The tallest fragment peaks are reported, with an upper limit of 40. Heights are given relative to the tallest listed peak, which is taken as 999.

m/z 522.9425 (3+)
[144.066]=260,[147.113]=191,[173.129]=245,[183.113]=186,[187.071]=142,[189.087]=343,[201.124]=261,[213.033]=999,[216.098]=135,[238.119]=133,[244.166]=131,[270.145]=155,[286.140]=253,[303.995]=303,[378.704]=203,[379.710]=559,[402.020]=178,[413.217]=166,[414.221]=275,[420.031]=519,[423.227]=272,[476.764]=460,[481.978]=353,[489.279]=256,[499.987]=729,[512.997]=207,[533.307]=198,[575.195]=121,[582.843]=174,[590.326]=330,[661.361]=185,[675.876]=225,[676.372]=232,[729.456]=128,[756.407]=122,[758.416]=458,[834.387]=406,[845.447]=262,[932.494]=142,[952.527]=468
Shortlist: {"DTGEVIPQRPETPK": "probable, 90%"}
Modifications: none
Calculated mass: 1565.8049 Da
Error: +0.5 ppm
Intensity explained: 21%
Backbone bonds with an ion: 6 of 13
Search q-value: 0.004
Source protein: Uncharacterized protein cngb1a isoform X1 (cngb1a, A0A8M3AS70)
Protein's organism: Danio rerio
Ions assigned:
y1+ 147.113
a2+ 189.087
y2+ 244.166
y8++ 476.764
y9++ 533.307
y10++ 582.843
y12++ 675.876
y12++ 13C 676.372
y8+ 952.527

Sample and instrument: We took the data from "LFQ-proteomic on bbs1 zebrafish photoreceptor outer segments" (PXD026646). Species: Danio rerio. Experimental condition: material: photoreceptor outer segments (retina); genotype: wild type sibling; time: adult, 5 months; extract: sucrose gradient enriched outer segments. Cleaved with trypsin. Mass spectrometer Q Exactive HF, fragmentation HCD.